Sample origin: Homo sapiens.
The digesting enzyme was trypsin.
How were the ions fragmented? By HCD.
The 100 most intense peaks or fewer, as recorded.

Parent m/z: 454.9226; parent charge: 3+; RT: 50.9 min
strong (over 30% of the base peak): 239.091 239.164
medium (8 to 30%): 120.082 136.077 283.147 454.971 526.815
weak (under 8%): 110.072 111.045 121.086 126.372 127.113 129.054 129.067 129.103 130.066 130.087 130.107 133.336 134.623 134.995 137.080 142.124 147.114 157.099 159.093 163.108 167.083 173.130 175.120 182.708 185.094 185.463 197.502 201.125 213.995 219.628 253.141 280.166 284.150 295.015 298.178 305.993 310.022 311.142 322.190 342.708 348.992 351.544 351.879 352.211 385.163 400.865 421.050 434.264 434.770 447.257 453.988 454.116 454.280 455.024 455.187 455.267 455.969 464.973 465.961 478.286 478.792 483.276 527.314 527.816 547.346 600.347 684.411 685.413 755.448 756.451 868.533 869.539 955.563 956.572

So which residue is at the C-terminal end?
Lysine [K].

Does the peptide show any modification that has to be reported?
The answer is no.

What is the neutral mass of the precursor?
First m/z − 1.00728, then × 3: 1361.746 Da.

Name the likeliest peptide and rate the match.
YFPSLAHLSSLK [99%]

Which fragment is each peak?
| m/z | ion |
|---|---|
| 147.11 | y1 |
| 434.26 | y4 |
| 547.35 | y5 |
| 684.41 | y6 |
| 342.71 | y6++ |
| 755.45 | y7 |
| 868.53 | y8 |
| 955.56 | y9 |
| 478.29 | y9++ |
| 526.82 | y10++ |
| 351.54 | y10+++ |
| 600.35 | y11++ |
| 311.14 | b2 |
| 129.10 | y1-H2O |
| 130.09 | y1-NH3 |
| 283.15 | a2 |
| 280.17 | int PSL-H2O |
| 298.18 | int PSL |
| 322.19 | int LAH |
| 110.07 | imm(H) |
| 120.08 | imm(F) |
| 136.08 | imm(Y) |
| 121.09 | imm(F) 13C |
| 130.11 | y1-H2O 13C |
| 137.08 | imm(Y) 13C |
| 284.15 | a2 13C |
| 351.88 | y10+++ 13C |
| 352.21 | y10+++ 13C2 |
| 478.79 | y9++ 13C |
| 527.31 | y10++ 13C |
| 527.82 | y10++ 13C2 |
| 685.41 | y6 13C |
| 756.45 | y7 13C |
| 869.54 | y8 13C |
| 956.57 | y9 13C |